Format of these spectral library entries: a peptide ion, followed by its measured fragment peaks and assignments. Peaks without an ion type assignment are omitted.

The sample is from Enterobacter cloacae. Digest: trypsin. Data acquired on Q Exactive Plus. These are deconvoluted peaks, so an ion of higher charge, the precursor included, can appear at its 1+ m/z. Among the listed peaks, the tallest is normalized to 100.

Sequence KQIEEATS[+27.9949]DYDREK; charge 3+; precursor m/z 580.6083
120.081	15	b2-H2O++
129.103	100	y1-H2O+
136.076	41	imm(Y)
147.113	31	y1+
215.139	15	int(IE-CO)
239.151	14	b2-H2O+
240.135	21	b2-NH3+
243.134	14	int(IE)
257.161	11	b2+
432.256	22	y3+
547.284	26	y4+
556.747	17	y9++
628.333	29	b5+
699.369	37	b6+
710.346	60	y5+
825.374	26	y6+
922.400	13	y7-H2O+
940.403	67	y7+
1041.450	49	y8+
1112.495	14	y9+
1241.533	19	y10+
1483.667	33	y12+
1593.706	50	b13+
Estimated probability: 90%